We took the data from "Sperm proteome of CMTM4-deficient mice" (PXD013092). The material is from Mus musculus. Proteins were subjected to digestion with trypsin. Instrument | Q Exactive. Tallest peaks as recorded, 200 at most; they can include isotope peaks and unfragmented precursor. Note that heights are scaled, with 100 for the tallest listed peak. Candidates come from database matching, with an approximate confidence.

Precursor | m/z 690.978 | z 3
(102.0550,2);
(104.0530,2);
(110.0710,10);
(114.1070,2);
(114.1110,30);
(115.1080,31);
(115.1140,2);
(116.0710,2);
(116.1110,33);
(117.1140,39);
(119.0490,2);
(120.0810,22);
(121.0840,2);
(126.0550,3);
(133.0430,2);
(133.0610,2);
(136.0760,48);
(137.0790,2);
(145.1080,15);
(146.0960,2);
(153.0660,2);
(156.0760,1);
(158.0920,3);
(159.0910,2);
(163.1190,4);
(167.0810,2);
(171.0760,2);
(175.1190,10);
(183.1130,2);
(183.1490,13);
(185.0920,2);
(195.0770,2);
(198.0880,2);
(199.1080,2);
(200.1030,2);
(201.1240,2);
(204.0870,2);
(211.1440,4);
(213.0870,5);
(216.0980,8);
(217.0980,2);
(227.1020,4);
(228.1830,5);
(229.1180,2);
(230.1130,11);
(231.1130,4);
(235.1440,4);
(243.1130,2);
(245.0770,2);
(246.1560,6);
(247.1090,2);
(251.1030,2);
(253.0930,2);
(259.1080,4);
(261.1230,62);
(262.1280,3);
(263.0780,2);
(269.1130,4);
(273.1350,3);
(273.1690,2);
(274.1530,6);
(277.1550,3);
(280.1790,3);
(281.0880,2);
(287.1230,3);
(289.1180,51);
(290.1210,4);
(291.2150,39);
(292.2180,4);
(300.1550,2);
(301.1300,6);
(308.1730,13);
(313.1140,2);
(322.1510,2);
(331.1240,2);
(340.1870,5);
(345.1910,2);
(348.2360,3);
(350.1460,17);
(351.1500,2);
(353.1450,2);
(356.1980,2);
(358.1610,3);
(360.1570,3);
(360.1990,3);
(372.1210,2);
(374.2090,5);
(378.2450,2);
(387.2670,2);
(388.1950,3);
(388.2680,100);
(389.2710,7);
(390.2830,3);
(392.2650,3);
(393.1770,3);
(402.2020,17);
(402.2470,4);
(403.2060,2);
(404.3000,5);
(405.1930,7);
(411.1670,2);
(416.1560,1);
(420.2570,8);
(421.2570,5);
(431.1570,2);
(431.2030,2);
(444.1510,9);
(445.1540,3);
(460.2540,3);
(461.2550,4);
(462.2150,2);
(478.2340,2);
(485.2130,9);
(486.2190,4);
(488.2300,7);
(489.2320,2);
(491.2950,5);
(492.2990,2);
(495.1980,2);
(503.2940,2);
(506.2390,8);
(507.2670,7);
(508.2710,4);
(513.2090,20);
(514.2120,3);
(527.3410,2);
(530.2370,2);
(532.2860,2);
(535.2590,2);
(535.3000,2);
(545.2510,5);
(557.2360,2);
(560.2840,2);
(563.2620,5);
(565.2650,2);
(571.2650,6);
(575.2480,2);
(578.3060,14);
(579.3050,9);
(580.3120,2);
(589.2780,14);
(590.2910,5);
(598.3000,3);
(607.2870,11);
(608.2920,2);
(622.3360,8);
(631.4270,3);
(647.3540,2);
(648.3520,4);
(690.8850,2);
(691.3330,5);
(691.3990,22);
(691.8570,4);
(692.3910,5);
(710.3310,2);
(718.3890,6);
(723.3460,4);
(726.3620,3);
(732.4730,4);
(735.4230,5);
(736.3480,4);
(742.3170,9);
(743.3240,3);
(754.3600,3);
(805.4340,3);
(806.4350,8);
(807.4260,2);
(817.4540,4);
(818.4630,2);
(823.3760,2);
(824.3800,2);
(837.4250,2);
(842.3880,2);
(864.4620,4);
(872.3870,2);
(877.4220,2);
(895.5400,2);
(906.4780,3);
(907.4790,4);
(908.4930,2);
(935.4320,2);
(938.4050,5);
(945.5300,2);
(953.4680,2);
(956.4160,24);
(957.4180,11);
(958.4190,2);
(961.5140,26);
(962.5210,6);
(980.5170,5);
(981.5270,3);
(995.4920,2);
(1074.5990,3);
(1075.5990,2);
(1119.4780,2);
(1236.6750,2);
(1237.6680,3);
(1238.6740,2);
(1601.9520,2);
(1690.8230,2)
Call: (itraq4)-EMTTFSDYPIPDHYPN - near certain
PTMs: an iTRAQ 4-plex tag on the N-terminus | Molecular formula: C91[13C]3H131N20[15N]O30S | Bond coverage: 12 of 15 | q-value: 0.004 | Species: Mus musculus | Precursor neutral mass: 2069.912 Da | Termini: one end was not made by the enzyme | Order not shown by the fragments: S6-D7, P9-I10, P11-D12
Peak annotations:
ion	m/z
immonium E	102.0550
immonium M	104.0530
immonium H	110.0710
tag reporter	114.1070
tag reporter	114.1110
tag reporter	115.1080
tag reporter	115.1140
tag reporter	116.1110
tag reporter	117.1140
immonium F	120.0810
immonium F M+1	121.0840
y1	133.0610
immonium Y	136.0760
immonium Y M+1	137.0790
cleaved tag	145.1080
y2-NH3	213.0870
y2	230.1130
a1	246.1560
b1	274.1530
internal-PDH	350.1460
internal-PDH M+1	351.1500
internal-YPI	374.2090
y3	393.1770
b2	405.1930
internal-DHY	416.1560
b3-H2O	488.2300
internal-DYPI	489.2320
b3	506.2390
y4-NH3	513.2090
y4-NH3 M+1	514.2120
y4	530.2370
internal-PIPDH	560.2840
b4-H2O	589.2780
b4	607.2870
b4 M+1	608.2920
internal-PIPDHY	723.3460
a5	726.3620
b5-H2O	736.3480
y6	742.3170
y6 M+1	743.3240
b5	754.3600
b6-H2O	823.3760
b6-H2O M+1	824.3800
y8-NH3	935.4320
b7-H2O	938.4050
b7	956.4160
b7 M+1	957.4180
b7 M+2	958.4190
b8	1119.4780